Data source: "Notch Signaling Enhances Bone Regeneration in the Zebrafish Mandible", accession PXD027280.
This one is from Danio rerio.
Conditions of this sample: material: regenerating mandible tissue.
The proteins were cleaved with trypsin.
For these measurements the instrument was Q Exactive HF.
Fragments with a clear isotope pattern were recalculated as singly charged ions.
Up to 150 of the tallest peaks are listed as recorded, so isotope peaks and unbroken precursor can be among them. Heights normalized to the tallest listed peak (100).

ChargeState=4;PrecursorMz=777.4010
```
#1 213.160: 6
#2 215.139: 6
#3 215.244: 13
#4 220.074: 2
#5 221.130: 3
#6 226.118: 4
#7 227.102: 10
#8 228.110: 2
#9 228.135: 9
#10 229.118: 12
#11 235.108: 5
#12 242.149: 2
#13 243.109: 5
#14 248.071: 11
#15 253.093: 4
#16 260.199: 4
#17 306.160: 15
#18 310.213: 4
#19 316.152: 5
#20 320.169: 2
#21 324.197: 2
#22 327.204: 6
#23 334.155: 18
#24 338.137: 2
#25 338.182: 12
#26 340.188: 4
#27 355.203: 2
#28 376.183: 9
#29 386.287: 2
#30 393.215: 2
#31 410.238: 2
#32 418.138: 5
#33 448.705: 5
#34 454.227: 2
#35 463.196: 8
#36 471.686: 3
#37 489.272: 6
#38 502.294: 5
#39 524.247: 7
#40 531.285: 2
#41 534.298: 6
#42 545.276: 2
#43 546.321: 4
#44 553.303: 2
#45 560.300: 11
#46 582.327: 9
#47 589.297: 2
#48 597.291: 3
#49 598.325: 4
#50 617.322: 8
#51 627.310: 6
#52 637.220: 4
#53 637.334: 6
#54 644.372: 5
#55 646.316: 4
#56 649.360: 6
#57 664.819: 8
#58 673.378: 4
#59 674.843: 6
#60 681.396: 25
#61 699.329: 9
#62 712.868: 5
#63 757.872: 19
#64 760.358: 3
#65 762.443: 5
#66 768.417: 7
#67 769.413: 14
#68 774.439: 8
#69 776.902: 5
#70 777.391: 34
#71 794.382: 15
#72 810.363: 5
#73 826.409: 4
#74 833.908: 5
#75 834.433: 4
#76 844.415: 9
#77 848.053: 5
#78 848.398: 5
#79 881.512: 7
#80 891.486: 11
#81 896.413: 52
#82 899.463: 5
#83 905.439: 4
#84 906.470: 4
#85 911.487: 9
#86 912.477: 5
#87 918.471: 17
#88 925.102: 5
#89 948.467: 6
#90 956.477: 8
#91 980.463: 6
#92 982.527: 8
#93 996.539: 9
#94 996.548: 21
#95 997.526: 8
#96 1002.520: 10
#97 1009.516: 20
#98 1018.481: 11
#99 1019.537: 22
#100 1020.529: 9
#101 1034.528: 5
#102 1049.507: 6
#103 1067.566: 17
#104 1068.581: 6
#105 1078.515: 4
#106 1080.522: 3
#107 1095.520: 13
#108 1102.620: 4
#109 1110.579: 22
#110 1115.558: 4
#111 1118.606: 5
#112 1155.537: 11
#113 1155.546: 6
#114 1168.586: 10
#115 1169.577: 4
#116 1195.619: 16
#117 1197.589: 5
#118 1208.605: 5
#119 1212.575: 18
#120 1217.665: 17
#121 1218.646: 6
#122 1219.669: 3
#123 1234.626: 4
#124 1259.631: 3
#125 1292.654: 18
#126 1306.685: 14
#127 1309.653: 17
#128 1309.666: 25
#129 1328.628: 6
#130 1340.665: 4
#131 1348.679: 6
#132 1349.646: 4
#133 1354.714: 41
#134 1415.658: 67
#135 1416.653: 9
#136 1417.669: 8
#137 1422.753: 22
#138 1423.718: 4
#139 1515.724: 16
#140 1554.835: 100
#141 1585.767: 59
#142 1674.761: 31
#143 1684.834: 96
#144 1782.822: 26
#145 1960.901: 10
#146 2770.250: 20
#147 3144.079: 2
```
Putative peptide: KPEQVVSLDAQNIVAVSC[Carbamidomethyl]GEAHTLALNDK - firm
PTMs: carbamidomethylation on C18
Formula: C132H220N38O46S
Theoretical neutral mass: 3105.5765 Da
Intensity explained: 35%
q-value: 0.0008
Neutral mass: 3105.575 Da
Fragment matches: 376.183 (y3 +NDK), 489.272 (y4 +L), 560.300 (y5 +A), 673.378 (y6 +L), 774.439 (y7 +T), 911.487 (y8 +H), 982.527 (y9 +A), 1168.586 (y11 +GE), 1328.628 (y12 +C[Carbamidomethyl]), 664.819 (y12²⁺), 1415.658 (y13 +S), 757.872 (y14²⁺ +V), 1585.767 (y15 +A), 1684.834 (y16 +V), 899.463 (y17²⁺ +I), 956.477 (y18²⁺ +N), 355.203 (b3 +KPE), 582.327 (b5 +QV), 681.396 (b6 +V), 768.417 (b7 +S), 881.512 (b8 +L), 996.539 (b9 +D), 1067.566 (b10 +A), 534.298 (b10²⁺), 1195.619 (b11 +Q), 598.325 (b11²⁺), 1309.666 (b12 +N), 1422.753 (b13 +I), 699.329 (y13-H2O²⁺), 833.908 (y16-H2O²⁺), 1292.654 (b12-NH3), 1208.605 (b23-H2O²⁺), 327.204 (a3), 316.152 (int(SLD)), 418.138 (int(C[Carbamidomethyl]GEA)), 454.227 (int(PEQV)), 553.303 (int(PEQVV)), 1416.653 (y13 iso1)